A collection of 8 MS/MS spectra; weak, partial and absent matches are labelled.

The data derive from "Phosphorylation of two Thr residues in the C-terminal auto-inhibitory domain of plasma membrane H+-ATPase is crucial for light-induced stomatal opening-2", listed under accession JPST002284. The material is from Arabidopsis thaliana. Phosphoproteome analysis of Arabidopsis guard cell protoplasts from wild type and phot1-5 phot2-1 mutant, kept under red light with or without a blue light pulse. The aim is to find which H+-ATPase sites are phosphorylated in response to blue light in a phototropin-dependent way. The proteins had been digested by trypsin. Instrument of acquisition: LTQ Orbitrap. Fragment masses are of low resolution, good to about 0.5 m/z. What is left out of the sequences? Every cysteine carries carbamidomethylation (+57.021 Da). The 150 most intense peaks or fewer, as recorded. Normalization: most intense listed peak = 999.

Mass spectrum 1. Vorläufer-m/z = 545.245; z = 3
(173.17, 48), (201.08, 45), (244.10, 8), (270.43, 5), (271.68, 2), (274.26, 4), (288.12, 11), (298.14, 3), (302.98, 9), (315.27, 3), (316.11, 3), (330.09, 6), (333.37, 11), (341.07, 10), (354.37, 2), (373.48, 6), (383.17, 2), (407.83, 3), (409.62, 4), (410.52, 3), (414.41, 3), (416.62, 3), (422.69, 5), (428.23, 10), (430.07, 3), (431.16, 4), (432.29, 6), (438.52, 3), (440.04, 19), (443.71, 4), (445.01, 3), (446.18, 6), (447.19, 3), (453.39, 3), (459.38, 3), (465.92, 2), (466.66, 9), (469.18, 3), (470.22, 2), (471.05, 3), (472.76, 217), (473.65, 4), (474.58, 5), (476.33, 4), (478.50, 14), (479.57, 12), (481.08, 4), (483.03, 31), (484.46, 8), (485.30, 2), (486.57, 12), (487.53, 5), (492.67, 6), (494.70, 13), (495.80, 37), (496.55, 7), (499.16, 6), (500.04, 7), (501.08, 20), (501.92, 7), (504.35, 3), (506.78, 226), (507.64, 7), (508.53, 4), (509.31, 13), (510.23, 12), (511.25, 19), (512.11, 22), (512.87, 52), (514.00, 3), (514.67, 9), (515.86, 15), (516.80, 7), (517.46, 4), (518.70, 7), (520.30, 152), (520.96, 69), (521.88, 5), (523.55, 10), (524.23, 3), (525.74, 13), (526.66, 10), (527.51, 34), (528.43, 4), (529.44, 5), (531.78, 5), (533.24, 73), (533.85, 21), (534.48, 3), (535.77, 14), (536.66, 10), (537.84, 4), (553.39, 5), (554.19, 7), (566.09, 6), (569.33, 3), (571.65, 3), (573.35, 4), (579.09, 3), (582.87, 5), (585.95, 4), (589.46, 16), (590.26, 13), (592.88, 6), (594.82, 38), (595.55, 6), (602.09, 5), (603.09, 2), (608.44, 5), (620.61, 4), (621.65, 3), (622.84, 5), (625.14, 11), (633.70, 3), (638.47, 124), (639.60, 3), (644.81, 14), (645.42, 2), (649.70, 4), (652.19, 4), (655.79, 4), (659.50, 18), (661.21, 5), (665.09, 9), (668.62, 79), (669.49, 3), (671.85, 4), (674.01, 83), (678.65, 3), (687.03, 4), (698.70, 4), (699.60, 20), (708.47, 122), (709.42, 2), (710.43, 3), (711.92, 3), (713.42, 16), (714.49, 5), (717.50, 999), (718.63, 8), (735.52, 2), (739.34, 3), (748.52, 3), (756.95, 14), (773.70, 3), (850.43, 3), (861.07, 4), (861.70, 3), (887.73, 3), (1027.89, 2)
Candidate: SLSASGSFRNDST(+79.97)PK
Confidence in the match: 45%
Close rivals: SLSASGSFRNDS(+79.97)TPK 40%
Fragment matches for the leading candidate: y4+ (512.11), y10++ (594.82), y11++ (638.47), y12++ (674.01), y13++ (717.50), b2+ (201.08), y13-H3PO4++ (668.62), y13-H2O++ (708.47), y13-H2O+++ (472.76), a2+ (173.17), parent-H3PO4+++ (512.87)

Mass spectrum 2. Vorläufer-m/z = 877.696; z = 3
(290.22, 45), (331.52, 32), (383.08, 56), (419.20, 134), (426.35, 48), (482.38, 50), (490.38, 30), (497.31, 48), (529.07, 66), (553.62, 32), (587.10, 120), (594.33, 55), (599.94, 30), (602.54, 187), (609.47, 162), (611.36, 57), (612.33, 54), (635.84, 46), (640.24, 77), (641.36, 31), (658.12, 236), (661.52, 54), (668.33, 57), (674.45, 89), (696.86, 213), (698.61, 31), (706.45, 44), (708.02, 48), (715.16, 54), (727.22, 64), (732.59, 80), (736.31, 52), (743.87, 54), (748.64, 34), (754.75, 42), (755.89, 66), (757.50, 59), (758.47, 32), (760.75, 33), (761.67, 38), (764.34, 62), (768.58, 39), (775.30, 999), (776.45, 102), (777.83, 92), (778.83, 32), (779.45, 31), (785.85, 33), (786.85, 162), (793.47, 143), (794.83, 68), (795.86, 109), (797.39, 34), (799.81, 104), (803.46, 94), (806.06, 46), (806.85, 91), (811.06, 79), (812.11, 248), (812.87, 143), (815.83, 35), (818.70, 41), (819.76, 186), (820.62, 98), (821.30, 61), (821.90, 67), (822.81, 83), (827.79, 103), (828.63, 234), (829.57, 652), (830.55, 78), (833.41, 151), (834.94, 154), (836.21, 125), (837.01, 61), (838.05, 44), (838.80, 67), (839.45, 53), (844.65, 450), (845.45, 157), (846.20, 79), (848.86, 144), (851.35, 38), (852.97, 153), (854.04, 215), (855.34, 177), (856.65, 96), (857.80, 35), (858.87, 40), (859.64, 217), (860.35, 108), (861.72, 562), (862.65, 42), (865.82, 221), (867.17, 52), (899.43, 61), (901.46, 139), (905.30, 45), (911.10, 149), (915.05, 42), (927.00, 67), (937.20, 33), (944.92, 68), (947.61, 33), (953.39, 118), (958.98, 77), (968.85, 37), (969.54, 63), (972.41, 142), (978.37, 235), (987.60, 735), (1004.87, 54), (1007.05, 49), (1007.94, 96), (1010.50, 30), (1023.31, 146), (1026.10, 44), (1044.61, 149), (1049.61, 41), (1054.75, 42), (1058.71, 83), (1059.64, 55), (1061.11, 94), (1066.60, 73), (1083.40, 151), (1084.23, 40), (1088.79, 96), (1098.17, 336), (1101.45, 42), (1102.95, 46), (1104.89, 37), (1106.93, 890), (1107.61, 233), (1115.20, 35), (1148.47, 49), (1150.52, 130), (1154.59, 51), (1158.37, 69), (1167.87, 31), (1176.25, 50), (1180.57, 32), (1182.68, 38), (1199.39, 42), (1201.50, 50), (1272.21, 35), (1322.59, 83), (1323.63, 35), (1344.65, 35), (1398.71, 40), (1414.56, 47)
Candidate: (+42.01)-SSDSPAAGDGGEQAAAGTSVPS(+79.97)PSYDK
Confidence in the match: 80%
Close rivals: (+42.01)-SSDSPAAGDGGEQAAAGTSVPSPS(+79.97)YDK 5%; (+42.01)-SSDSPAAGDGGEQAAAGTS(+79.97)VPSPSYDK 5%
Fragment matches for the leading candidate: y8+ (972.41), y16++ (844.65), y18++ (901.46), y20++ (987.60), y21++ (1023.31), y22++ (1058.71), y23++ (1106.93), y24++ (1150.52), b4+ (419.20), b6+ (587.10), b7+ (658.12), b13+ (1201.50), b16+ (1414.56), b18++ (786.85), y7-H3PO4+ (775.30), y7-H2O+ (855.34), y23-H2O++ (1098.17), b18-H2O++ (777.83), y5+ or y11++ (609.47)

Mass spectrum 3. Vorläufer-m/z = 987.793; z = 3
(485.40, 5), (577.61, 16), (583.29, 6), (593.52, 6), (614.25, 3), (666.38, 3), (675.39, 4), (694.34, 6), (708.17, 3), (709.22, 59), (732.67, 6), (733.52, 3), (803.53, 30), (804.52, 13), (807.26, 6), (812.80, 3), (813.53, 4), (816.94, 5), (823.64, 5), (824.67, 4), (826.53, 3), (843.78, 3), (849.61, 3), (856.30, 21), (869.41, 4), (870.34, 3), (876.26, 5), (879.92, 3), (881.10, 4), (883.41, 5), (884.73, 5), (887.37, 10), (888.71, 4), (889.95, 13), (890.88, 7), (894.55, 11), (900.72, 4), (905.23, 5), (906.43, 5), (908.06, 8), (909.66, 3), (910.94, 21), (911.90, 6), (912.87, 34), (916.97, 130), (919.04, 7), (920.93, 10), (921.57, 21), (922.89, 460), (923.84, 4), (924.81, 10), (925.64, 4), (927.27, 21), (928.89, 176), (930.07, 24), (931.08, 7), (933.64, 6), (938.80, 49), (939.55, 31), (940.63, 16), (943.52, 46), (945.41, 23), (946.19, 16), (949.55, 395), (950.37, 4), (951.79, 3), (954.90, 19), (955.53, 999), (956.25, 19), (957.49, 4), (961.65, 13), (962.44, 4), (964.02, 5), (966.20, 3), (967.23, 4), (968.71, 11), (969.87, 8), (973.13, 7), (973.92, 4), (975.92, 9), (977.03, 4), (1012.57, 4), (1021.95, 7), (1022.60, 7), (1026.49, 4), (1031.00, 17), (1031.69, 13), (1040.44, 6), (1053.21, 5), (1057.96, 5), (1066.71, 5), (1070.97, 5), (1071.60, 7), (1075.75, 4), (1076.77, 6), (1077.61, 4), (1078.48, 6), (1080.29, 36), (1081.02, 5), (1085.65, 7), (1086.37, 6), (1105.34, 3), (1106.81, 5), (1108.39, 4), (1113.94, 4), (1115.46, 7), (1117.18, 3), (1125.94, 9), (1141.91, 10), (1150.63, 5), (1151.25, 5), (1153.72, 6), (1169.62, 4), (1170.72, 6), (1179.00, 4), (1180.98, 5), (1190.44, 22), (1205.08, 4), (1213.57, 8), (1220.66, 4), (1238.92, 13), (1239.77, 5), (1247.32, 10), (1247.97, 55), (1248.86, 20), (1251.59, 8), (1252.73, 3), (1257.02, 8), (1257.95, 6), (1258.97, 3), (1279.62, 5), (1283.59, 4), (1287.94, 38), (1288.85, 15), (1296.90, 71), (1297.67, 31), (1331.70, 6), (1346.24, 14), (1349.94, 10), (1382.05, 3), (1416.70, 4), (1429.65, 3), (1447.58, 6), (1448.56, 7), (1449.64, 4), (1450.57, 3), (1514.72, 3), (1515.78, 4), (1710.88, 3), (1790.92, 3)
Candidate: LRVTYVAPPRPPS(+79.97)PVHEGSEEGSS(+79.97)PR
Confidence in the match: 60%
Close rivals: LRVTYVAPPRPPS(+79.97)PVHEGSEEGS(+79.97)SPR 15%; LRVTYVAPPRPPS(+79.97)PVHEGS(+79.97)EEGSSPR 5%
Fragment matches for the leading candidate: y19++ (1080.29), b7+ (803.53), b21++ (1190.44), y23-H3PO4++ (1247.97), b13-H3PO4++ (709.22), parent-H3PO4+++ (955.53), b7+ isotope (804.52)

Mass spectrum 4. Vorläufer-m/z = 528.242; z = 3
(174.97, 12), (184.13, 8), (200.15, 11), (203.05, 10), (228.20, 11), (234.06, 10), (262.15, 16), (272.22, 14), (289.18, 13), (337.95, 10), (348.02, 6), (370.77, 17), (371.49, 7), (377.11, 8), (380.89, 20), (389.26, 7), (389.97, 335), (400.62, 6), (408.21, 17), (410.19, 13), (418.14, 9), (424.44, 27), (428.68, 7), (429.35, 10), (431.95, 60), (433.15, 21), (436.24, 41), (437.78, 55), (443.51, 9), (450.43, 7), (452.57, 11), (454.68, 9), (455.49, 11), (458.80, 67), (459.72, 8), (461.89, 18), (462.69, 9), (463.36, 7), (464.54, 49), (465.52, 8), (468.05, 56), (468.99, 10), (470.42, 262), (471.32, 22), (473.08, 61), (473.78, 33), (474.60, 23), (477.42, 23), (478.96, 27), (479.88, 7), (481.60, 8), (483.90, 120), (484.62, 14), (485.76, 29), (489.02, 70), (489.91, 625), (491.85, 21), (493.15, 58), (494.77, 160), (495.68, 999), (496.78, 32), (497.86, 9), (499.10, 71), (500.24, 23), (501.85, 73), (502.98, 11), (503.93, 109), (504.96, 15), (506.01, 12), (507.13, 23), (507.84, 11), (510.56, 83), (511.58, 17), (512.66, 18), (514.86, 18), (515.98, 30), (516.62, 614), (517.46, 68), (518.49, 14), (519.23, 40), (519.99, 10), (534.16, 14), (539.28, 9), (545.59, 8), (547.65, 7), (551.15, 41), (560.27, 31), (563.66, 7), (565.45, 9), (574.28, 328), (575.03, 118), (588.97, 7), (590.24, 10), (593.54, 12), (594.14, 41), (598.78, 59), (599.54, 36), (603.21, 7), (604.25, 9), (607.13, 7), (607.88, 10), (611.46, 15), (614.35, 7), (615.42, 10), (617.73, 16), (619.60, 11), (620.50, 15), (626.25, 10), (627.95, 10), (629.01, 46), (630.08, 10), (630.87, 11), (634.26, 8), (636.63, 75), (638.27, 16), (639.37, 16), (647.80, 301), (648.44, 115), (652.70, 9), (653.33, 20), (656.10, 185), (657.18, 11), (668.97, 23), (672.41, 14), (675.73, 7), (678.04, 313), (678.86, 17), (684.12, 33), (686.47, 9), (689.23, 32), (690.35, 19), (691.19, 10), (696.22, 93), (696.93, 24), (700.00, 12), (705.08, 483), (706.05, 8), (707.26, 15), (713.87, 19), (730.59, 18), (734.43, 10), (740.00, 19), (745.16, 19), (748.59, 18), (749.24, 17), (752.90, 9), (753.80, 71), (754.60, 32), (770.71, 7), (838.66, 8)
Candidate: SSNFDSS(+79.97)PPRRPR
Confidence in the match: 95%
Fragment matches: y6++ (389.97), y8++ (516.62), y9++ (574.28), y10++ (647.80), b4+ (436.24), b5+ (551.15), y7-H3PO4++ (424.44), y10-H3PO4++ (598.78), y11+++ or b12+++ (470.42), y11++ or b12++ (705.08), parent-H3PO4+++ (495.68)

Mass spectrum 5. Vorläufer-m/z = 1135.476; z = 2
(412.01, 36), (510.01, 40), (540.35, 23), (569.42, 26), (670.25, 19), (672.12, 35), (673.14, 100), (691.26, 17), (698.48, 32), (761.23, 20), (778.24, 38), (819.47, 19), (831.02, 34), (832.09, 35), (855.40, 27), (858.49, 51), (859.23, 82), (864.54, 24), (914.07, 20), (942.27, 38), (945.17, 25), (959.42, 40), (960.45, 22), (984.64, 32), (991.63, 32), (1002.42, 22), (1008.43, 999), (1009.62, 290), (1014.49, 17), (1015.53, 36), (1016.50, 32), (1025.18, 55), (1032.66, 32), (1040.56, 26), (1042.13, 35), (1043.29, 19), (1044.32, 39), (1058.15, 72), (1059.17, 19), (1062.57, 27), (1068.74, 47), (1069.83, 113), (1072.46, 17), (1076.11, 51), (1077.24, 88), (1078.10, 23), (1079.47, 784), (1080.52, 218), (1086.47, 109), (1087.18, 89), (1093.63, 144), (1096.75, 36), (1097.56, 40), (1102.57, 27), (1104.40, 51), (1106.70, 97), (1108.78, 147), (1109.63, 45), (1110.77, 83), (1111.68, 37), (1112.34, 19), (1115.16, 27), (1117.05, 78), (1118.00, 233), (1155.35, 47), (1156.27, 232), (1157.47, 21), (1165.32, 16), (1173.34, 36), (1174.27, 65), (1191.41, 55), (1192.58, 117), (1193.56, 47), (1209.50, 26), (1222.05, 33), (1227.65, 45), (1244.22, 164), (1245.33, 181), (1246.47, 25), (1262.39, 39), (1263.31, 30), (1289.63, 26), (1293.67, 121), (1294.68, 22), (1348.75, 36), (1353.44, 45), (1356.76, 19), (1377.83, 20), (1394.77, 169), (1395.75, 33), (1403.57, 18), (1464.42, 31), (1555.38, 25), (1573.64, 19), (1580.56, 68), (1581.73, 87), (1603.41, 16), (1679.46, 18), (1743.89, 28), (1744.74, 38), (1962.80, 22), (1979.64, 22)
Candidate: QCS(+79.97)AYWTTLAPNVEDYSGK
Confidence in the match: 99%
Fragment matches: y9+ (1008.43), y10+ (1079.47), y10++ (540.35), y11+ (1192.58), y12+ (1293.67), y13+ (1394.77), y15+ (1743.89), b9+ (1191.41), b10+ (1262.39), b16+ (1979.64), b4-NH3+ (510.01), b5-H2O+ (672.12), b5-NH3+ (673.14), b6-H3PO4+ (778.24), b6-NH3+ (859.23), b7-H2O+ (959.42), b9-H2O+ (1173.34), b10-NH3+ (1245.33), b16-NH3+ (1962.80), parent-H3PO4++ (1086.47), b7-H2O+ isotope (960.45), y9+ isotope (1009.62), y10+ isotope (1080.52), y11+ isotope (1193.56), b10-NH3+ isotope (1246.47), b10+ isotope (1263.31), y12+ isotope (1294.68), y13+ isotope (1395.75)

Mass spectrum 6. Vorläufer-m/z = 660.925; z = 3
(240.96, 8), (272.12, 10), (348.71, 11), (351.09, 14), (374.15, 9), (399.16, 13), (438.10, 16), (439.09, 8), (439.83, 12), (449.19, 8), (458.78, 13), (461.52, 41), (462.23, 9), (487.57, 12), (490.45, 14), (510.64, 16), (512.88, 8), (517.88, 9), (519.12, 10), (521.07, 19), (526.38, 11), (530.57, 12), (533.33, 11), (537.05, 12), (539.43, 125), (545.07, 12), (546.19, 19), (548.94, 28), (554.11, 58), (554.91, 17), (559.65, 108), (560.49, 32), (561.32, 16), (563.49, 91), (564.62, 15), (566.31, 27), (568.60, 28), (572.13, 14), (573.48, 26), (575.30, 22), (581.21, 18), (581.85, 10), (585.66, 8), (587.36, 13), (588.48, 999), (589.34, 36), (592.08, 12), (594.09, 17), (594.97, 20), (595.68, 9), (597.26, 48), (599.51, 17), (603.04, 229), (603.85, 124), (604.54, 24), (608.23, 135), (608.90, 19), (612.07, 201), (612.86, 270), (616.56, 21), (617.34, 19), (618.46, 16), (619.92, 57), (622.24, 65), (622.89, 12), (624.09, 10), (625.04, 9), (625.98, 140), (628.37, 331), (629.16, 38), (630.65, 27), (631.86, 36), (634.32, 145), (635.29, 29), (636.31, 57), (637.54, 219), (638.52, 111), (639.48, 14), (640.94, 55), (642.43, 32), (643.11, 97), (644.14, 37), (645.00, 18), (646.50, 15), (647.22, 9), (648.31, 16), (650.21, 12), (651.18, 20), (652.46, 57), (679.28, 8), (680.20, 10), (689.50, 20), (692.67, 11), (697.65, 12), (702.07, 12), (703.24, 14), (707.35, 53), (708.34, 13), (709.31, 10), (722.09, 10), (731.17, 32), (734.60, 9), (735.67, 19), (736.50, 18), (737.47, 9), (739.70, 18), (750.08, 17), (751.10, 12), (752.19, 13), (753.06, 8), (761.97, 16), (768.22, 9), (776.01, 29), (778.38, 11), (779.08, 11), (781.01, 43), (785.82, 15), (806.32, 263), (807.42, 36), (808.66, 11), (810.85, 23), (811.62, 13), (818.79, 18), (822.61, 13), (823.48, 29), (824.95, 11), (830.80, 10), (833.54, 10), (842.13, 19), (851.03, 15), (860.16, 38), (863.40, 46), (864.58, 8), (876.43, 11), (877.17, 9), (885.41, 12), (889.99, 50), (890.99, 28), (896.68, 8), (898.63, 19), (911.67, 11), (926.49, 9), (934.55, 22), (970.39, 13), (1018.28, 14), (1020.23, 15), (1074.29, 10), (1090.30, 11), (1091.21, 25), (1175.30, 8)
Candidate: YVEEWVGPGS(+79.97)PM(+15.99)NS(+79.97)PR
Confidence in the match: 90%
Fragment matches: y9++ (559.65), y10++ (588.48), y11++ (637.54), b5+ (707.35), b7+ (863.40), y10-H3PO4++ (539.43), y14-H3PO4++ (810.85), b6+ or b14-H3PO4++ (806.32), parent-H3PO4+++ (628.37), b5+ isotope (708.34), b7+ isotope (864.58)

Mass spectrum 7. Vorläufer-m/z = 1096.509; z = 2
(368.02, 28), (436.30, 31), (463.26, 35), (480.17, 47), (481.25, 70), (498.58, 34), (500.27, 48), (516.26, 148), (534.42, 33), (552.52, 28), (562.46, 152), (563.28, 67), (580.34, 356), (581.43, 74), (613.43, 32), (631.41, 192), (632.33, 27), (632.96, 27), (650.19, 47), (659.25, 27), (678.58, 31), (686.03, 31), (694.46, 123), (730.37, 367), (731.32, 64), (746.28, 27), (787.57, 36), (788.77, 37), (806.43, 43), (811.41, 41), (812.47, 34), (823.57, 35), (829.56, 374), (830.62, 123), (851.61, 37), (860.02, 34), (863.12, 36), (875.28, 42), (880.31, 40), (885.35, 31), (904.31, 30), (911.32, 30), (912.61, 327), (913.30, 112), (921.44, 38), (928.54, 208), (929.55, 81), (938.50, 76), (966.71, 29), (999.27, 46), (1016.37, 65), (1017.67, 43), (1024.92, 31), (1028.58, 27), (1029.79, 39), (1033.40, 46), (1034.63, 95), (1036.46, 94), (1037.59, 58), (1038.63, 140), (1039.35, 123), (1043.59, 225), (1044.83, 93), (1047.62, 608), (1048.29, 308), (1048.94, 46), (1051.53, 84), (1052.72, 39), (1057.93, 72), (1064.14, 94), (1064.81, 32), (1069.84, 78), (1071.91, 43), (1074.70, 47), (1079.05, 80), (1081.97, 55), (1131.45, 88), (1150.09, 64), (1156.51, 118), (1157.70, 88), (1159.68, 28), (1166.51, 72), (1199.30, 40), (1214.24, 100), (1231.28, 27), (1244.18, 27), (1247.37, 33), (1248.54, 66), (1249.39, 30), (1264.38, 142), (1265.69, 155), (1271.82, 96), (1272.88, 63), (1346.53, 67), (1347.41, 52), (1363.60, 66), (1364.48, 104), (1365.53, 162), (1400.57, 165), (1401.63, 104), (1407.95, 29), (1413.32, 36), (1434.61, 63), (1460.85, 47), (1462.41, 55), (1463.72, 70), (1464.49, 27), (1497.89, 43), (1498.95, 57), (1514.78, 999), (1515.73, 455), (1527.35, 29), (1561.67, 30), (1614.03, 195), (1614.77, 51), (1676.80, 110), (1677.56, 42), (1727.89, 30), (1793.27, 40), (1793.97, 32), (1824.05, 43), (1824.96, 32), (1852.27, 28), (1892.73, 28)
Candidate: S(+79.97)GGSPLVNEDLDVVVDQSGPK
Confidence in the match: 60%
Close rivals: SGGS(+79.97)PLVNEDLDVVVDQSGPK 40%
Fragment matches for the leading candidate: y5+ (516.26), y6+ (631.41), y7+ (730.37), y8+ (829.56), y9+ (928.54), y10+ (1043.59), y11+ (1156.51), y12+ (1271.82), y13+ (1400.57), y14+ (1514.78), y15+ (1614.03), y17+ (1824.05), y17++ (912.61), b9+ (921.44), b10+ (1036.46), b12+ (1264.38), b13+ (1363.60), b15+ (1561.67), b16+ (1676.80), y8-H2O+ (811.41), b5-H3PO4+ (368.02), b6-H3PO4+ (481.25), b7-H3PO4+ (580.34), b8-H3PO4+ (694.46), b9-H3PO4+ (823.57), b9-NH3+ (904.31), b10-H3PO4+ (938.50), b11-H3PO4+ (1051.53), b11-H2O+ (1131.45), b12-H3PO4+ (1166.51), b13-H3PO4+ (1265.69), b13-NH3+ (1346.53), b15-H3PO4+ (1463.72), b18-H3PO4+ (1793.97), parent-H3PO4++ (1047.62), b7-H3PO4+ isotope (581.43), y6+ isotope (632.33), y7+ isotope (731.32), y8+ isotope (830.62), y9+ isotope (929.55), b10+ isotope (1037.59), b11-H3PO4+ isotope (1052.72), y11+ isotope (1157.70), y12+ isotope (1272.88), b13-NH3+ isotope (1347.41), y13+ isotope (1401.63), y14+ isotope (1515.73), y17+ isotope (1824.96)

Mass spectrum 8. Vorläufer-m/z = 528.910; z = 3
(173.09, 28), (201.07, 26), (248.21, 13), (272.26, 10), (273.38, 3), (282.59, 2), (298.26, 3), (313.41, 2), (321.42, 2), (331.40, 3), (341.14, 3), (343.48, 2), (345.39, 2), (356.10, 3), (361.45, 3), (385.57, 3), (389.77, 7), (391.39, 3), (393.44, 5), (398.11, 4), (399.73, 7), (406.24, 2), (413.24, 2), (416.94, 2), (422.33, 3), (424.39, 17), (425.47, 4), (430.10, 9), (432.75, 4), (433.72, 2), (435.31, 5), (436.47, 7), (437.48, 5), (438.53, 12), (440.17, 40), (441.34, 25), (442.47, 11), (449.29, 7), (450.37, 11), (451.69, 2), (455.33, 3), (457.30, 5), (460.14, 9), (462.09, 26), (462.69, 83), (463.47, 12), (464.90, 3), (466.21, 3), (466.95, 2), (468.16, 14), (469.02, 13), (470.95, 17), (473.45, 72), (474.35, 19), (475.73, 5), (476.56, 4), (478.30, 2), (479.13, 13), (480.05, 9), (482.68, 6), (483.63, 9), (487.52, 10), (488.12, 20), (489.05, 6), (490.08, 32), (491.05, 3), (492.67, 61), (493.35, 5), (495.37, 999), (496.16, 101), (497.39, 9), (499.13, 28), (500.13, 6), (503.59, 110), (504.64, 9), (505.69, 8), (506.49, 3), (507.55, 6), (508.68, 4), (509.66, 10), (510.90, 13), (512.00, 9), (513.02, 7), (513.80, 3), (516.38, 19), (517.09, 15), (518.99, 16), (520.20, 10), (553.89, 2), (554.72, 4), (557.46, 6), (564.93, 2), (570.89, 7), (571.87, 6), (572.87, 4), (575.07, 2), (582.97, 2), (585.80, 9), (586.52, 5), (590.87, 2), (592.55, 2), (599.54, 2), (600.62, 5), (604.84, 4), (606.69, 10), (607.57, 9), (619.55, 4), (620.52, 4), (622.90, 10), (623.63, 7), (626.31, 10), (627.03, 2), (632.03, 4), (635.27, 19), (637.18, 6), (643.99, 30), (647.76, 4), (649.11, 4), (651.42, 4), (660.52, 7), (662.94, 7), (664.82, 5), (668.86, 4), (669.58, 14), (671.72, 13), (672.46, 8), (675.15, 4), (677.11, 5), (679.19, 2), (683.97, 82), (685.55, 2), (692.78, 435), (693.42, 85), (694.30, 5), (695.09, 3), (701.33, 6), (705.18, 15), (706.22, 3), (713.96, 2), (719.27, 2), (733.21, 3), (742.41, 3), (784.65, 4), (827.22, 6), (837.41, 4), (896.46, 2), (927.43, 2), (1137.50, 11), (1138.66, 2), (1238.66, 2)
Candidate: TVDVKQETGS(+79.97)PDTK
Confidence in the match: 85%
Fragment matches: y12++ (692.78), y13+++ (495.37), b2+ (201.07), y12-H3PO4++ (643.99), a2+ (173.09), y13-H3PO4+++ or y12+++ (462.69), y12-H2O++ or y6+ (683.97)